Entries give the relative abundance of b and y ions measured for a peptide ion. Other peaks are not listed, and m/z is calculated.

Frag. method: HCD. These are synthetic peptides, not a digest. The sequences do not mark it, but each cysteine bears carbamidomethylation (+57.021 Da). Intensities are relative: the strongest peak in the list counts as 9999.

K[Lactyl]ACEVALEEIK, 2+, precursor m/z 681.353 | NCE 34
147.11	5478 y1
260.20	5722 y2
272.16	9335 b2
389.24	3066 y3
401.24	560 y7 2+
518.28	4719 y4
631.37	4223 y5
702.40	9999 y6
801.47	8007 y7
930.51	6039 y8

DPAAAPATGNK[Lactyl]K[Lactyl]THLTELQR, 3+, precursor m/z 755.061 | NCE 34
175.12	2566 y1
213.09	2116 b2
284.12	6523 b3
303.18	614 y2
355.16	6469 b4
416.26	948 y3
426.20	4394 b5
545.30	786 y4
646.35	1725 y5
699.39	452 y10 2+
756.41	285 y11 2+
759.44	1542 y6
784.92	1496 y12 2+
835.45	2829 y13 2+
870.97	2158 y14 2+
896.49	2440 y7
919.49	9999 y15 2+
955.01	2367 y16 2+
990.53	549 y17 2+
997.54	3449 y8
1197.66	1874 y9
1397.77	739 y10
1511.82	310 y11
1568.84	709 y12
1669.89	312 y13
1740.92	333 y14

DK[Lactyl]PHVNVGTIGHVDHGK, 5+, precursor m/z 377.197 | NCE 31
147.11	3025 y1
204.13	4336 y2
231.45	1124 y6 3+
250.46	702 y7 3+
275.63	939 b4 2+
278.15	759 y5 2+
288.15	1008 b7 3+
288.16	1008 y8 3+
307.16	388 b8 3+
316.15	3186 b2
321.84	331 y9 3+
325.17	950 b5 2+
340.84	256 b9 3+
340.85	256 y10 3+
341.19	5859 y3
346.68	3735 y6 2+
375.19	9999 y7 2+
382.19	3388 b6 2+
397.54	92 b11 3+
431.72	6205 b7 2+
431.73	6205 y8 2+
444.91	130 y13 3+
456.22	1799 y4
460.24	1129 b8 2+
476.25	235 b13 3+
482.25	2195 y9 2+
490.59	309 y14 3+
510.76	6572 b9 2+
510.76	6572 y10 2+
522.94	123 y15 3+
550.26	1529 b4
555.29	3857 y5
560.30	709 y11 2+
579.29	10 b16 3+
595.81	151 b11 2+
617.32	458 y12 2+
649.33	427 b5
692.35	897 y6
735.38	242 y14 2+
749.37	3581 y7
763.37	777 b6
862.44	670 b7
862.45	670 y8
919.46	534 b8
1020.51	103 b9
1020.52	103 y10

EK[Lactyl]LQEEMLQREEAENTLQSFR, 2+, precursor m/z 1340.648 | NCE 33
175.12	9999 y1
322.19	3632 y2
330.17	4682 b2
409.22	4182 y3
443.25	4135 b3
537.28	2734 y4
865.45	5825 y7
926.45	6733 y15 2+
990.98	6752 y16 2+
1065.53	6537 y9
1194.57	3825 y10
1276.13	8627 y20 2+
1323.62	5165 y11
1486.72	2314 b11
1615.76	3193 b12
1815.84	3344 b14

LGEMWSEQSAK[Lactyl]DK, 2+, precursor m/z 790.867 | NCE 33
147.11	1194 y1
171.11	3288 b2
262.14	1543 y2
300.16	7319 b3
431.20	834 b4
462.26	3315 y3
533.29	1742 y4
575.77	161 y9 2+
617.28	478 b5
620.32	3051 y5
704.31	227 b6
734.32	141 y12 2+
748.38	1171 y6
877.43	2256 y7
964.46	9999 y8
1150.54	5737 y9
1281.58	1553 y10
1410.62	161 y11
1467.64	676 y12

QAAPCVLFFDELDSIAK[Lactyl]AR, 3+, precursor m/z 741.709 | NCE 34
175.12	2431 y1
200.10	1131 b2
246.16	2164 y2
259.16	118 y4 2+
271.14	1248 b3
368.19	432 b4
446.27	3120 y3
517.31	8700 y4
630.39	2553 y5
717.43	6884 y6
832.45	9999 y7
945.54	3142 y8
1048.03	611 y18 2+
1074.58	1700 y9
1189.61	2671 y10
1336.67	1600 y11
1483.74	785 y12
1596.83	178 y13

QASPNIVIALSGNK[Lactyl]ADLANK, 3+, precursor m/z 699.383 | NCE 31
131.08	757 y2 2+
147.11	5955 y1
200.10	3431 b2
223.14	675 y4 2+
261.16	6705 y2
287.14	3201 b3
332.19	5299 y3
416.23	2461 y7 2+
445.28	4744 y4
501.76	186 y9 2+
545.28	767 y10 2+
560.30	7966 y5
601.82	576 y11 2+
611.31	8547 b6
631.34	6670 y6
693.88	374 y13 2+
710.38	9999 b7
733.40	257 b14 2+
823.47	1073 b8
831.46	3108 y7
894.50	3704 b9
984.54	1031 y19 2+
1002.52	8117 y9
1089.55	7977 y10
1094.62	1596 b11
1202.64	2278 y11
1273.67	2660 y12
1386.76	822 y13

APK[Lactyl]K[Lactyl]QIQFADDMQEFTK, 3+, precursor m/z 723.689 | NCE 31
147.11	6064 y1
248.16	3117 y2
285.17	1120 b4 2+
349.20	2502 b5 2+
369.21	1681 b3
392.19	1015 y6 2+
395.23	2450 y3
405.74	1022 b6 2+
524.27	3222 y4
543.30	1016 b8 2+
569.33	4055 b4
616.27	1271 y10 2+
652.33	1998 y5
697.39	9999 b5
783.37	2143 y6
810.47	2688 b6
823.40	187 b13 2+
887.92	730 b14 2+
898.40	3466 y7
938.53	4240 b7
961.45	245 b15 2+
1013.42	4311 y8
1084.46	2744 y9
1231.53	3737 y10
1386.69	174 b11
1472.67	108 y12
1517.73	463 b12

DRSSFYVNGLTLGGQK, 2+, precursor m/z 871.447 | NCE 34
147.11	6020 y1
272.14	2031 b2
275.17	1986 y2
332.19	3847 y3
389.21	9999 y4
485.22	819 b8 2+
502.30	4682 y5
513.74	2705 b9 2+
593.27	1376 b5
603.35	5742 y6
620.80	1361 b11 2+
677.34	1577 b12 2+
756.33	3703 b6
773.45	1769 y8
813.93	4113 y15 2+
855.40	4570 b7
887.49	3066 y9
969.44	3625 b8
986.56	2048 y10
1026.46	6010 b9
1139.55	4582 b10
1149.63	2171 y11
1240.60	5912 b11
1353.68	2546 b12
1383.73	1213 y13
1410.70	3359 b13
1467.72	2885 b14
1595.78	2396 b15

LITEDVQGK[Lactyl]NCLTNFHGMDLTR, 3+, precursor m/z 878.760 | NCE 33
175.12	3222 y1
227.18	6816 b2
276.17	812 y2
328.22	2201 b3
389.25	5209 y3
415.20	1767 y7 2+
504.28	2588 y4
572.29	1176 b5
596.28	972 y10 2+
635.32	1500 y5
671.36	660 b6
692.34	9999 y6
829.40	7421 y7
918.43	1155 y15 2+
976.47	4787 y8
1090.51	6982 y9
1191.56	7250 y10
1304.64	2320 y11

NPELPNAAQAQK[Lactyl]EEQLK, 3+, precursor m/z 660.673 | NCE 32
147.11	7070 y1
212.10	6537 b2
260.20	2138 y2
341.15	5742 b3
388.26	2007 y3
423.73	729 y6 2+
454.23	5375 b4
517.30	1816 y4
523.28	1039 y8 2+
551.28	7265 b5
587.31	84 y9 2+
646.34	4658 y5
658.35	129 y11 2+
665.33	5454 b6
667.84	447 b12 2+
732.36	242 b13 2+
736.36	8276 b7
763.89	612 y13 2+
807.40	1440 b8
846.46	5761 y6
933.48	809 y16 2+
935.46	238 b9
974.52	2683 y7
1006.50	563 b10
1045.55	9999 y8
1134.55	94 b11
1173.61	2351 y9
1244.65	415 y10
1315.69	560 y11

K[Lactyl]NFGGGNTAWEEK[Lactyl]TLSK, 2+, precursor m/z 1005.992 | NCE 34
147.11	2312 y1
234.14	3047 y2
315.17	6274 b2
347.23	2181 y3
448.28	2527 y4
462.23	1723 b3
576.28	1651 b5
633.30	647 b6
648.39	1163 y5
777.44	2256 y6
906.48	2810 y7
1092.56	3523 y8
1163.59	9999 y9
1264.64	1510 y10
1549.75	2140 y14
1696.82	980 y15

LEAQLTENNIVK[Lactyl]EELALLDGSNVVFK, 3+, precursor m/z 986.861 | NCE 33
147.11	8940 y1
197.13	3781 y3 2+
243.13	4658 b2
294.18	9662 y2
314.17	4819 b3
393.25	3249 y3
442.23	5571 b4
555.31	4182 b5
606.36	3337 y5
750.41	6767 y7
865.44	7402 y8
978.53	9999 y9
1091.61	4829 y10
1126.57	6196 b10
1162.65	4597 y11
1225.64	8266 b11
1425.76	4455 b12

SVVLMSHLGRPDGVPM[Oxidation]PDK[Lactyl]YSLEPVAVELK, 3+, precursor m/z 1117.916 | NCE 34
147.11	3393 y1
187.11	5224 b2
260.20	5903 y2
286.18	7519 b3
389.24	2588 y3
399.26	2837 b4
488.31	2123 y4
559.34	3454 y5
646.84	1163 b12 2+
724.89	1694 b14 2+
754.39	1434 b7
755.47	9999 y7
846.93	1546 b16 2+
884.51	2844 y8
997.59	1980 y9
1080.60	2142 b10
1084.62	2517 y10
1247.69	2062 y11
1292.68	1847 b12
1299.14	2450 b23 2+
1299.68	1900 y23 2+
1448.77	3200 b14
1659.88	1909 y14